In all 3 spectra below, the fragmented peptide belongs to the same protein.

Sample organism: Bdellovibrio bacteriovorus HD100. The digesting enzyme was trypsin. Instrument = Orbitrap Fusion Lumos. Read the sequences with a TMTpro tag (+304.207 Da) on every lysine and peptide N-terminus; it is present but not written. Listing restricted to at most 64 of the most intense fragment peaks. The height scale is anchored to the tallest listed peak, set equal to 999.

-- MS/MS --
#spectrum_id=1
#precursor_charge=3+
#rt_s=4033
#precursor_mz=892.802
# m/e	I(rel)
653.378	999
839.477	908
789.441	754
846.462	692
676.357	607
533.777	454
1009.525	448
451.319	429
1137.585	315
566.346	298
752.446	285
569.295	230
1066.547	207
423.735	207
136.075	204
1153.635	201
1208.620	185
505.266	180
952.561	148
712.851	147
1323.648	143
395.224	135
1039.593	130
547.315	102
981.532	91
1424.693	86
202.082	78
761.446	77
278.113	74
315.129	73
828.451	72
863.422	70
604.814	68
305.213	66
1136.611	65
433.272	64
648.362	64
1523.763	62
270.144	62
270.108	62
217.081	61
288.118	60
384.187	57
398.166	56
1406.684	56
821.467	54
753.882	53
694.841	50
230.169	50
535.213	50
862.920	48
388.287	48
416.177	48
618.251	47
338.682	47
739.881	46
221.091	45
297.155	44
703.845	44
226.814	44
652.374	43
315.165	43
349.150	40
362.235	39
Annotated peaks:
- y1, 451.319
- y2, 566.346
- y3, 653.378
- y4, 752.446
- y5, 839.477
- y6, 952.561
- y7, 1039.593
- y8, 1153.635
- b1, 362.235
- b2, 433.272
- b3, 547.315
- b4, 676.357
- b5, 789.441
- b6, 846.462
- b7, 1009.525
- b8, 1066.547
- b9, 1137.585
- b10, 1208.620
- b11, 1323.648
- b12, 1424.693
- b13, 1523.763
- y5-18, 821.467
- y8-17, 1136.611
- b6-18, 828.451
- b12-18, 1406.684
- a4, 648.362
- a5, 761.446
- a7, 981.532
- int. NS, 202.082
- int. DT, 217.081
- int. GY, 221.091
- int. ADT-18, 270.108
- int. GYG, 278.113
- int. ADT, 288.118
- int. TVN-18, 297.155
- int. ANE, 315.129
- int. TVN, 315.165
- int. GYGA, 349.150
- imm Y, 136.075
- tag ion, 305.213
Likeliest peptide: GANEIGYGAADTVNSISVSDK
Estimated probability: 99%
Next best: none in contention

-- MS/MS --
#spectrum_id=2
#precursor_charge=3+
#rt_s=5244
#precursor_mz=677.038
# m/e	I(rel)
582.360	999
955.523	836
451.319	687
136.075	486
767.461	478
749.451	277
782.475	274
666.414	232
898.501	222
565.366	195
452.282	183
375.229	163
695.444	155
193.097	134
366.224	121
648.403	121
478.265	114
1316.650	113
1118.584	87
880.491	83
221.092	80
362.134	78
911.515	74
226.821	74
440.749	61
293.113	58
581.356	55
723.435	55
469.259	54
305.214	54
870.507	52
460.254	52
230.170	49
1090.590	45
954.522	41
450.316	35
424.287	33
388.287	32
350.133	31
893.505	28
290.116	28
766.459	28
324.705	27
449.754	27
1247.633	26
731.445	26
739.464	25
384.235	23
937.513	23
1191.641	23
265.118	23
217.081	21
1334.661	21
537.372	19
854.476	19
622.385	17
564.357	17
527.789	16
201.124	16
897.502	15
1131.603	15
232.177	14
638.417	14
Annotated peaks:
- y1, 451.319
- y2, 582.360
- y3, 695.444
- y4, 782.475
- y5, 911.515
- y7, 1131.603
- b1, 452.282
- b2, 565.366
- b3, 666.414
- b4, 767.461
- b5, 898.501
- b6, 955.523
- b7, 1118.584
- b8, 1247.633
- b9, 1334.661
- y5-18, 893.505
- b3-18, 648.403
- b4-18, 749.451
- b5-18, 880.491
- b6-18, 937.513
- b9-18, 1316.650
- a1, 424.287
- a2, 537.372
- a3, 638.417
- a4, 739.464
- a5, 870.507
- a7, 1090.590
- int. GY-28, 193.097
- int. SL, 201.124
- int. ES, 217.081
- int. GY, 221.092
- int. YE-28, 265.118
- int. TMG, 290.116
- int. YE, 293.113
- int. GYE, 350.133
- imm Y, 136.075
- tag ion, 305.214
Likeliest peptide: FLTTMGYESLMK
Estimated probability: 99%
Next best: none in contention

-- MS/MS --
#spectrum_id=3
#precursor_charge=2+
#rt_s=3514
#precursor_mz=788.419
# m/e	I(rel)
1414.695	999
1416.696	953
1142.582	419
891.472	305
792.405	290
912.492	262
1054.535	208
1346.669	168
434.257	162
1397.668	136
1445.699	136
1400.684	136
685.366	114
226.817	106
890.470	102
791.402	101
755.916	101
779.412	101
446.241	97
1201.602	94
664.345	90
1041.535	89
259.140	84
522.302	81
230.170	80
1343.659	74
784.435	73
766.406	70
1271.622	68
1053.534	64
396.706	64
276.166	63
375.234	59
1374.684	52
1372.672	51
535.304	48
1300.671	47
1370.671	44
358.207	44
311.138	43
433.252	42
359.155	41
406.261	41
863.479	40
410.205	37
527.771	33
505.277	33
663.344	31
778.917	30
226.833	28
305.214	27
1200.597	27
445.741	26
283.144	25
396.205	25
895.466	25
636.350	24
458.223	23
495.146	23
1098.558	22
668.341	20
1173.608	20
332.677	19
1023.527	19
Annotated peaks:
- y2, 276.166
- y3, 375.234
- y4, 522.302
- y5, 685.366
- y6, 784.435
- y7, 912.492
- y8, 1041.535
- y9, 1142.582
- b1, 434.257
- b2, 535.304
- b3, 664.345
- b4, 792.405
- b5, 891.472
- b6, 1054.535
- b7, 1201.602
- b8, 1300.671
- y2-17, 259.140
- y3-17, 358.207
- y4-17, 505.277
- y5-17, 668.341
- y7-17, 895.466
- y8-18, 1023.527
- a1, 406.261
- a3, 636.350
- a5, 863.479
- a7, 1173.608
- parent-18(2+), 779.412
- int. YF-28, 283.144
- int. YF, 311.138
- int. TEQ, 359.155
- int. VYF, 410.205
- int. TEQV, 458.223
- tag ion, 305.214
Likeliest peptide: ETEQVYFVTR
Estimated probability: 99%
Next best: none in contention

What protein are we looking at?
Porin (Bd0425, Q6MQN6).

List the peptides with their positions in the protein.
ETEQVYFVTR (69-78), FLTTMGYESLMK (121-132), GANEIGYGAADTVNSISVSDK (282-302).

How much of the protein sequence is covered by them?
43 of 347 residues; coverage 12%.